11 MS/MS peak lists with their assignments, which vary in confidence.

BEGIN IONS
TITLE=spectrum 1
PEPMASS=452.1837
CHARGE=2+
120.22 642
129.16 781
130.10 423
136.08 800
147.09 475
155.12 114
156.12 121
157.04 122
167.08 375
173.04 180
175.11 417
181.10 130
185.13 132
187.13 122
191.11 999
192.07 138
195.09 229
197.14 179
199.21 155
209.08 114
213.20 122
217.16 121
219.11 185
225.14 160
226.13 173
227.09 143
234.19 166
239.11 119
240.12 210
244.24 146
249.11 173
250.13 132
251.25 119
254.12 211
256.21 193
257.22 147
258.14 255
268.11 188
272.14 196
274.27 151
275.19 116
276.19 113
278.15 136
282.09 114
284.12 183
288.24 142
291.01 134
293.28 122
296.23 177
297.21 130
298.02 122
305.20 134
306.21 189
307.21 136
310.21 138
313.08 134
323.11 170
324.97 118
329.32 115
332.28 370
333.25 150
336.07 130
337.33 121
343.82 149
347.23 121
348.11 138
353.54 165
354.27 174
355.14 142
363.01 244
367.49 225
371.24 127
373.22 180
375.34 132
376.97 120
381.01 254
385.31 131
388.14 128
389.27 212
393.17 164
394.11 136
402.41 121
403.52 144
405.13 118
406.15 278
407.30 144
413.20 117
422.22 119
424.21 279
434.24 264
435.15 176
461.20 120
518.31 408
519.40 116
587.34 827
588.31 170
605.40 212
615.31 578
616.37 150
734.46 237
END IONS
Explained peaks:
  120.22 imm(F)
  129.16 y1-H2O
  147.09 y1
  191.11 a2
  219.11 b2
  288.24 b3-H3PO4
  332.28 y3
  461.20 y4
  518.31 y5
  519.40 y5 isotope
  587.34 y6-H3PO4
  588.31 y6-H3PO4 isotope
  734.46 y7-H3PO4
Ranked matches:
  AFS[+79.9663]GEGQK	0.99
Precursor error: -0.7 ppm | Source protein: UBX domain-containing protein 2B (Ubxn2b, Q0KL01) | Position in protein: 214-221 | Residues whose order the peaks leave open: A1-F2, G6-Q7

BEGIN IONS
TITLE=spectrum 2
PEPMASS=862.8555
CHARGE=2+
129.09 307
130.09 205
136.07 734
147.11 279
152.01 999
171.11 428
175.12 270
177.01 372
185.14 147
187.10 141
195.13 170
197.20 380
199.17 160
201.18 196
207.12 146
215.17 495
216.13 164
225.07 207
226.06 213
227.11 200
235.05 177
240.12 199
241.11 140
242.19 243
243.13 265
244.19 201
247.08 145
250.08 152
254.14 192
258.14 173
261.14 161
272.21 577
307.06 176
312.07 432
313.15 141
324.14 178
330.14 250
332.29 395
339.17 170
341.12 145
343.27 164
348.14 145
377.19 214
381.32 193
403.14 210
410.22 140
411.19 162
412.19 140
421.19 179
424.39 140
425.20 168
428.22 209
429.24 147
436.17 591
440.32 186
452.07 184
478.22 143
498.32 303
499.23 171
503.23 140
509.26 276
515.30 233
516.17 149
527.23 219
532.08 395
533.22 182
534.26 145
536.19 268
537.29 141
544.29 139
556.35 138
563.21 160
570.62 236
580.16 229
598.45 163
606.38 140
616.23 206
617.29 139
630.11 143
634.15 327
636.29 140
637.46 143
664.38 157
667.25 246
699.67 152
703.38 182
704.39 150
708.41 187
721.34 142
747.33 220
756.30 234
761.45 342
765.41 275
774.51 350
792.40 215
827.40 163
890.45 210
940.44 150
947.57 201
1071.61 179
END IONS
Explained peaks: no assignments
Ranked matches: none found

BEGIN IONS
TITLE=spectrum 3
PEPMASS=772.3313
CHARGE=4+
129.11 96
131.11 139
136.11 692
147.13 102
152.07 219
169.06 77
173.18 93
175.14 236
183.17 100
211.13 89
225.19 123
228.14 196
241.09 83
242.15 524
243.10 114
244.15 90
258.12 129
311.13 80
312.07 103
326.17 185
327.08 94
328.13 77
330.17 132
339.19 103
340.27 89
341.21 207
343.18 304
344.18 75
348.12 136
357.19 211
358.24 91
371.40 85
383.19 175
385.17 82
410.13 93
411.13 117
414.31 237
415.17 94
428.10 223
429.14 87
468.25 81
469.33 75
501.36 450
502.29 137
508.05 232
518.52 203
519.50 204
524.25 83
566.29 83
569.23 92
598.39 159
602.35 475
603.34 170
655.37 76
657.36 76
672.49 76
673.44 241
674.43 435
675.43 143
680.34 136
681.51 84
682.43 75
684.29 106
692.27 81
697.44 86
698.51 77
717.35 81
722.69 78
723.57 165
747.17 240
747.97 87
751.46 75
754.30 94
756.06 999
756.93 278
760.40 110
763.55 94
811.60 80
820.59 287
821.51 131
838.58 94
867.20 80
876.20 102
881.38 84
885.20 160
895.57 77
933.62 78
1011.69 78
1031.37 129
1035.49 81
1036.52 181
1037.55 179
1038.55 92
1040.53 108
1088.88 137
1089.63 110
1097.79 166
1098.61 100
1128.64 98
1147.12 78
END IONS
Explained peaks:
  175.14 y1
  228.14 y2-H2O
  242.15 b2
  326.17 y3-NH3
  341.21 b3
  343.18 y3
  414.31 y4
  469.33 b4
  501.36 y5
  502.29 y5 isotope
  598.39 b5
  602.35 y6
  603.34 y6 isotope
  655.37 y7-H2O
  673.44 y7
  680.34 b6-NH3
  697.44 b6
  756.06 y15 2+
  760.40 y8
  820.59 y16 2+
  885.20 y17 2+
  933.62 y18-H2O 2+
  1036.52 b9
  1128.64 y12 or b19 2+
Ranked matches:
  IQVQEVDGS[+79.9663]S[+79.9663]DEEPERPAEASATSAPAR	0.99
Precursor error: +1.5 ppm | Source protein: Sperm-associated antigen 1 (Spag1, Q80ZX8) | Position in protein: 731-758 | Residues whose order the peaks leave open: I1-Q2, D7-S9, S10-D11, P14-A20, P26-A27

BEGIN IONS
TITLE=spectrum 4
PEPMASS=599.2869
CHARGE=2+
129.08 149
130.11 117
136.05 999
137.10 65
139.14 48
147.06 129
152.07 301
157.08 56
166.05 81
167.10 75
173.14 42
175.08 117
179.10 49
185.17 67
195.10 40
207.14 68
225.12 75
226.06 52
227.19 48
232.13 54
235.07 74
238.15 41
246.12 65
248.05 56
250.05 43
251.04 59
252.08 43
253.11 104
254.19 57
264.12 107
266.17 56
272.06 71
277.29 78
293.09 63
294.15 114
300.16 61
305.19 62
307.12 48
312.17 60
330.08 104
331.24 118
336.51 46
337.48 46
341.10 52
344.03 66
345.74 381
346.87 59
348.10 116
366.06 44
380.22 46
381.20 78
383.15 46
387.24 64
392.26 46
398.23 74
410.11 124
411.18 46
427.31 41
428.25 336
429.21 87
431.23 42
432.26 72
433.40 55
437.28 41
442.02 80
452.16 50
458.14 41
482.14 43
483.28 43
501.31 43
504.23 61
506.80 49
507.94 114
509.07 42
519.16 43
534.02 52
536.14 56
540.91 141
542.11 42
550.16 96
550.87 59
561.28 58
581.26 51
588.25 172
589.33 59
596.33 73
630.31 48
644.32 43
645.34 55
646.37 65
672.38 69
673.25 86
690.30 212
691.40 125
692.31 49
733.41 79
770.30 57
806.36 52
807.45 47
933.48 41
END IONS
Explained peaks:
  129.08 y1-H2O
  147.06 y1
  207.14 b2-H2O
  225.12 b2
  294.15 b3-H3PO4
  331.24 y3
  410.11 y4-H2O
  428.25 y4
  429.21 y4 isotope
  504.23 b5-H3PO4
  550.16 prec-H3PO4 2+
  596.33 y6
  672.38 b7-H3PO4
  770.30 b7
Ranked matches:
  SHS[+79.9663]PLPAPPSK	0.85
  S[+79.9663]HSPLPAPPSK	0.10
Positional isomers that this scan does not fully resolve.
Precursor error: +0.1 ppm | Source protein: Serine/arginine-rich splicing factor 6 (Srsf6, Q3TWW8) | Position in protein: 301-311 | Residues whose order the peaks leave open: S1-H2, S3-L5, P6-A7, P9-S10

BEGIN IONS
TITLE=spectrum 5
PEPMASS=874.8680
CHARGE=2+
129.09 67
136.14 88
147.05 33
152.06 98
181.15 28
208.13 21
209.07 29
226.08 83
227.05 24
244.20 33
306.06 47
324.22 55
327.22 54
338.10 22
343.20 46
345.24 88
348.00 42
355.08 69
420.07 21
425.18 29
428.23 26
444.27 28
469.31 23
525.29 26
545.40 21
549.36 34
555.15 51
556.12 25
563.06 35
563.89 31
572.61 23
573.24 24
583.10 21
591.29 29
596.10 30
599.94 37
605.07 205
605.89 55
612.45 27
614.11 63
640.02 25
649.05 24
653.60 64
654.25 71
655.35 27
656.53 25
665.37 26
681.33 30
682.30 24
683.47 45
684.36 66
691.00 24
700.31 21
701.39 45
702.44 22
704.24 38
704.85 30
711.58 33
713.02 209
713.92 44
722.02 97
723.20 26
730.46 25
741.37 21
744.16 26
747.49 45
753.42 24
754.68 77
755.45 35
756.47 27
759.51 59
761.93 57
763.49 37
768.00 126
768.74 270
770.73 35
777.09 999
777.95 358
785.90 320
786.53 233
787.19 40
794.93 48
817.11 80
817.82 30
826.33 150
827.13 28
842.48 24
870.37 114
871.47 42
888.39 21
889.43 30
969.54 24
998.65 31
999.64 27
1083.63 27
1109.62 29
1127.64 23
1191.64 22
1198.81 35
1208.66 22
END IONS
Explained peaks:
  147.05 y1
  226.08 b2-H3PO4
  306.06 b2-H2O
  324.22 b2
  327.22 y3-H2O
  345.24 y3
  355.08 b3-H3PO4
  425.18 a3
  428.23 y4-H3PO4
  555.15 b5-H3PO4
  556.12 b5-H3PO4 isotope
  683.47 y6-H3PO4
  684.36 b6-H3PO4
  741.37 b7-H3PO4
  826.33 prec-H3PO4 2+
  870.37 b8-H3PO4
  871.47 b8-H3PO4 isotope
  969.54 b9-H3PO4
  998.65 y9-H3PO4
  1127.64 y10-H3PO4
Ranked matches:
  RS[+79.9663]EAEEGEVRT[+79.9663]PTK	0.60
  RS[+79.9663]EAEEGEVRTPT[+79.9663]K	0.25
  RSEAEEGEVRT[+79.9663]PT[+79.9663]K	0.15
Positional isomers that this scan does not fully resolve.
Source protein: Band 4.1-like protein 1 (Epb41l1, Q9Z2H5) | Position in protein: 465-478

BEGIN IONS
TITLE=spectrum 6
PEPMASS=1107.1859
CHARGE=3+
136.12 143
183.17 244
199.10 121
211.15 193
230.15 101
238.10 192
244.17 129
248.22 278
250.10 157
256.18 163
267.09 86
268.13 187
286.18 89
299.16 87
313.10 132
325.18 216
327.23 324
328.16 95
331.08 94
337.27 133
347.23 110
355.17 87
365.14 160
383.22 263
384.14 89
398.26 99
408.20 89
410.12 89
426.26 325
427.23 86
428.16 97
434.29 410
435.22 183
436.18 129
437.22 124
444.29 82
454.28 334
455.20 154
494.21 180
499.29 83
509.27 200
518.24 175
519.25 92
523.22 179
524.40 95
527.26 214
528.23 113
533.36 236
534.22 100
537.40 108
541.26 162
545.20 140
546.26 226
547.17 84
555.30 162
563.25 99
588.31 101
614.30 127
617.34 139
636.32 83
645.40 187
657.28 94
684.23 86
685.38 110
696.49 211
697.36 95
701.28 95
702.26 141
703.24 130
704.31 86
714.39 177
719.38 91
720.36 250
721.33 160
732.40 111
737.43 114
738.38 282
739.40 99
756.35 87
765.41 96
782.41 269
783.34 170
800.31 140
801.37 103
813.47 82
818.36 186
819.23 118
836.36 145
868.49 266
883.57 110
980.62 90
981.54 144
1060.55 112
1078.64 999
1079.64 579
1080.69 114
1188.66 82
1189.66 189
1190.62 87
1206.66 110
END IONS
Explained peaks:
  136.12 imm(Y)
  248.22 y2
  347.23 y3
  355.17 a3
  365.14 b3-H2O
  383.22 b3
  384.14 b3 isotope
  434.29 y4
  533.36 y5
  534.22 y5 isotope
  563.25 b5-H2O
  696.49 y6
  697.36 y6 isotope
  868.49 y8
  981.54 y9
  1078.64 y10
  1079.64 y10 isotope
  1188.66 y11-H2O
  1189.66 y11-NH3
  1190.62 y11-NH3 isotope
  1206.66 y11
Ranked matches:
  SNT[+79.9663]PTSSVPSAAVT[+79.9663]PLNESLQPLGDYVSVTK	0.35
  S[+79.9663]NTPTSSVPSAAVT[+79.9663]PLNESLQPLGDYVSVTK	0.20
  SNT[+79.9663]PTSSVPSAAVTPLNES[+79.9663]LQPLGDYVSVTK	0.05
  SNTPTSS[+79.9663]VPSAAVT[+79.9663]PLNESLQPLGDYVSVTK	0.05
Positional isomers that this scan does not fully resolve.

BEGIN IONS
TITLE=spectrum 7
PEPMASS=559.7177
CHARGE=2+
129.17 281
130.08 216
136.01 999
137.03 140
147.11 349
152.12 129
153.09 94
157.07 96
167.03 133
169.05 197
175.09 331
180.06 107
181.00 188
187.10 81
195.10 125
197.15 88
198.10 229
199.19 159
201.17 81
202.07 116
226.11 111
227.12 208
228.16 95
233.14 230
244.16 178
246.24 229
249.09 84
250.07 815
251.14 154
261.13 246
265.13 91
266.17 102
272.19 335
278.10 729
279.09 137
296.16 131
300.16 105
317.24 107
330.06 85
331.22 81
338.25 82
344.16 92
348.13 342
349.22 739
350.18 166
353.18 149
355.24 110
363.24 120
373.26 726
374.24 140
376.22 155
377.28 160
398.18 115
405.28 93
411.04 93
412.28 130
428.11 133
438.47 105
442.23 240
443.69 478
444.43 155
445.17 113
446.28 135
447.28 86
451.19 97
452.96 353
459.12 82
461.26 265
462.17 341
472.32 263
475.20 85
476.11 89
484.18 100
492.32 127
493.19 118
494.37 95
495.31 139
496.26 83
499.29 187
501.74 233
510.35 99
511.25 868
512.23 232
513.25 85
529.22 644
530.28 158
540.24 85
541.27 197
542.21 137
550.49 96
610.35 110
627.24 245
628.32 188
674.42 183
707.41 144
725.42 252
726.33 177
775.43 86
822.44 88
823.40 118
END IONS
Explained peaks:
  175.09 y1
  198.10 b2-H3PO4
  278.10 b2-H2O
  296.16 b2
  373.26 y3
  374.24 y3 isotope
  442.23 y4-H3PO4
  492.32 b4
  529.22 y5-H3PO4
  530.28 y5-H3PO4 isotope
  540.24 y4
  627.24 y5
  725.42 y7-H3PO4
  823.40 y7
Ranked matches:
  QS[+79.9663]PVSS[+79.9663]PTR	0.95
Precursor error: +0.2 ppm | Source protein: Choline-phosphate cytidylyltransferase B (Pcyt1b, Q811Q9) | Position in protein: 318-326 | Residues whose order the peaks leave open: Q1-S2, P3-V4, P7-T8

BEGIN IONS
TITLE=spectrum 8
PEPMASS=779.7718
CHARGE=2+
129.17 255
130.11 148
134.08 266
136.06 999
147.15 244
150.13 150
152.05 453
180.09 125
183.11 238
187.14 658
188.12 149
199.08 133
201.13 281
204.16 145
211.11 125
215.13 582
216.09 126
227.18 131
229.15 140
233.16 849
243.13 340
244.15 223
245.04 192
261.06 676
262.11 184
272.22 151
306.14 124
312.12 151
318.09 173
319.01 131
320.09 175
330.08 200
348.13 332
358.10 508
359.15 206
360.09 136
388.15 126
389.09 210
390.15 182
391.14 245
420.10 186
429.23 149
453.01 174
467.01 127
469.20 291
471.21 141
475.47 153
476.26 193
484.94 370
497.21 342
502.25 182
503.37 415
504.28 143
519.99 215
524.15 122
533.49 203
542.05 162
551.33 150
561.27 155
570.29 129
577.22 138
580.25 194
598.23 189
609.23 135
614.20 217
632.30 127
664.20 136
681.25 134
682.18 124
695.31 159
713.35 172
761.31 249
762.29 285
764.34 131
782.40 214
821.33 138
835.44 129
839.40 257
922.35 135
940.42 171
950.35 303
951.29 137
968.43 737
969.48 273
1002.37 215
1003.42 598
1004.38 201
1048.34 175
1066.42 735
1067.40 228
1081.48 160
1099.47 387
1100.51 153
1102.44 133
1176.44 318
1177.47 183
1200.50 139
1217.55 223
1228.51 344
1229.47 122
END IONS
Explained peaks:
  134.08 y1
  204.16 a3
  233.16 y2
  469.20 a5 or b9 2+
  484.94 b10-H3PO4 2+
  497.21 b5
  570.29 a6
  580.25 b6-H2O
  598.23 b6
  695.31 b7-H2O
  713.35 b7
  782.40 b8-H3PO4
  839.40 b9-H3PO4
  968.43 b10-H3PO4
  969.48 b10-H3PO4 isotope
  1048.34 b10-H2O
  1066.42 b10
  1067.40 b10 isotope
  1099.47 b11-H3PO4
  1100.51 b11-H3PO4 isotope
  1228.51 b12-H3PO4
Ranked matches:
  GSSQHTDS[+79.9663]GEMEVD	0.90
  GSSQHT[+79.9663]DSGEMEVD	0.10
Positional isomers that this scan does not fully resolve.
Precursor error: -0.0 ppm | Source protein: Heat shock 70 kDa protein 4L (Hspa4l, P48722) | Position in protein: 825-838 | Residues whose order the peaks leave open: G1-H5, S8-E10, M11-E12

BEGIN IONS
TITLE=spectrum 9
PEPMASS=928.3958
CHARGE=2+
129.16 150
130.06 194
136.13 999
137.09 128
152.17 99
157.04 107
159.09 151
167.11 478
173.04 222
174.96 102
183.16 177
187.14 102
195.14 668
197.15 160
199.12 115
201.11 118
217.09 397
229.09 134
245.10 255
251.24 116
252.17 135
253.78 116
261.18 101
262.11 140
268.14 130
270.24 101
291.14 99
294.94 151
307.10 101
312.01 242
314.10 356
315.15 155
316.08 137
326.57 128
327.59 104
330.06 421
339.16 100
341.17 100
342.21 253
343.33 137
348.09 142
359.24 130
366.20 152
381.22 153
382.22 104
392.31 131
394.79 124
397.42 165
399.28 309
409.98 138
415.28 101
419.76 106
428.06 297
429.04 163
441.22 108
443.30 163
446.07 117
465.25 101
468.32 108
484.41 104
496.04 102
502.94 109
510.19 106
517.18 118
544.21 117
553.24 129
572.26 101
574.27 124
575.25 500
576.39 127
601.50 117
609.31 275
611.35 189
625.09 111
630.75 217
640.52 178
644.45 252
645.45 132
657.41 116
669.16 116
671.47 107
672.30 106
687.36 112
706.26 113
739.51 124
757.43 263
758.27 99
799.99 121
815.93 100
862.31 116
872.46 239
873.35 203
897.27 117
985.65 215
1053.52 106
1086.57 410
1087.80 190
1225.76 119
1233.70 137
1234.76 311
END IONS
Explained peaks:
  129.16 y1-H2O
  130.06 y1-NH3
  183.16 b2-H3PO4
  245.10 y2-NH3
  262.11 y2
  574.27 b5-H3PO4
  575.25 y5
  576.39 y5 isotope
  757.43 y7-H3PO4
  758.27 y7-H3PO4 isotope
  872.46 y8-H3PO4
  1086.57 y10-H3PO4
  1233.70 y11-H3PO4
Ranked matches:
  LS[+79.9663]PFFTLDLS[+79.9663]PTDDK	0.98
Precursor error: +2.2 ppm | Source protein: Rho GTPase-activating protein 32 (Arhgap32, Q811P8) | Position in protein: 862-876 | Residues whose order the peaks leave open: L1-S10, P11-D13, D14-K15

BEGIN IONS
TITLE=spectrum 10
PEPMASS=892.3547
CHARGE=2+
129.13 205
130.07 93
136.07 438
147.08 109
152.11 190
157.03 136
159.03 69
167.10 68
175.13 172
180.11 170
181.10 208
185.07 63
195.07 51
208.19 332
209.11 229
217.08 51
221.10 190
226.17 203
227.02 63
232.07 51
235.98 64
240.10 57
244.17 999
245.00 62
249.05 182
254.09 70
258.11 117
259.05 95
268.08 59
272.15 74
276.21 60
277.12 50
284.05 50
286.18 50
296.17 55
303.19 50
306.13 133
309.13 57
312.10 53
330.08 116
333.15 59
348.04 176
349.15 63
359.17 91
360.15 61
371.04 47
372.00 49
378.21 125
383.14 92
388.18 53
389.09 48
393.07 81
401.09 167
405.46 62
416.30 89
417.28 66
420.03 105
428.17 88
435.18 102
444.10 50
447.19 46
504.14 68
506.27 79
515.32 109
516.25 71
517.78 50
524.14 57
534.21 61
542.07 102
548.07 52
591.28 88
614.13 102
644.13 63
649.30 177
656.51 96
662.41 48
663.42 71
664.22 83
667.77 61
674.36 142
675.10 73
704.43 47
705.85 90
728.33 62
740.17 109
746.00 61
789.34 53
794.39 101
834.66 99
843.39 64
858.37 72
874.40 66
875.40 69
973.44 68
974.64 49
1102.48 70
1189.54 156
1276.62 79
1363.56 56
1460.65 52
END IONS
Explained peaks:
  157.03 y1-H2O
  175.13 y1
  208.19 b2-H2O
  226.17 b2
  286.18 y2-NH3
  303.19 y2
  306.13 b3-NH3
  393.07 b4-NH3
  416.30 y3
  674.36 y5
  789.34 y6
  858.37 y7-H3PO4
  973.44 y8-H3PO4
  974.64 y8-H3PO4 isotope
  1102.48 y9-H3PO4
  1189.54 y10-H3PO4
  1276.62 y11-H3PO4
  1363.56 y12-H3PO4
  1460.65 y13-H3PO4
Ranked matches:
  QPPSSSEDS[+79.9663]DEELQR	0.80
  QPPSSS[+79.9663]EDSDEELQR	0.15
Positional isomers that this scan does not fully resolve.
Source protein: Protein CUSTOS (Custos, Q3UY34) | Position in protein: 147-161

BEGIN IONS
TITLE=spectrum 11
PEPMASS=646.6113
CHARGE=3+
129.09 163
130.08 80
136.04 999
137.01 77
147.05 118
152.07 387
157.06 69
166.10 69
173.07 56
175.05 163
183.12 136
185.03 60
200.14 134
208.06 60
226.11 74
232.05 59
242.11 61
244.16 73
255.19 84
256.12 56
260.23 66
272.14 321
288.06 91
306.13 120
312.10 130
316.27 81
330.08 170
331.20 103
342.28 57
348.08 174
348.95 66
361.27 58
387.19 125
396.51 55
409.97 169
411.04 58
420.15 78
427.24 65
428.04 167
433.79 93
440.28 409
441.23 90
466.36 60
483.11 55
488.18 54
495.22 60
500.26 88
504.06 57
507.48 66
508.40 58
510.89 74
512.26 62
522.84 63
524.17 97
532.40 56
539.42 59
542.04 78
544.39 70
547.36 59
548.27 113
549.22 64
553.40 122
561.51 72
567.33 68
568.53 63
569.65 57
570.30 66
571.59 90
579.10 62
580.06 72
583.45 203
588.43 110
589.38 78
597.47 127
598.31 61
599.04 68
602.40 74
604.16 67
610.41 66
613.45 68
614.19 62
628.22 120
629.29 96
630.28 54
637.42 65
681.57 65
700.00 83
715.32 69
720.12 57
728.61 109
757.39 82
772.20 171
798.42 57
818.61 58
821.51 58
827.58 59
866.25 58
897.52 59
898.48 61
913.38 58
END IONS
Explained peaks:
  175.05 y1
  183.12 b2-NH3
  200.14 b2
  255.19 y2-NH3
  272.14 y2
  409.97 y7 2+
  427.24 b5-H3PO4
  433.79 y11 3+
  440.28 y4
  441.23 y4 isotope
  522.84 y9 2+
  553.40 y5
  597.47 y10-H2O 2+
  818.61 y7
Ranked matches:
  AQS[+79.9663]GTDSS[+79.9663]PEHKIPAPR	0.30
  AQSGT[+79.9663]DSS[+79.9663]PEHKIPAPR	0.25
  AQSGTDS[+79.9663]S[+79.9663]PEHKIPAPR	0.20
  AQS[+79.9663]GTDS[+79.9663]SPEHKIPAPR	0.10
Positional isomers that this scan does not fully resolve.
Source protein: Serine/arginine repetitive matrix protein 2 (Srrm2, Q8BTI8) | Position in protein: 1570-1586

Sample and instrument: Biological source: Mus musculus. What were the spectra measured on? Orbitrap Fusion Lumos. MS2 resolution: low (0.5 m/z tolerance).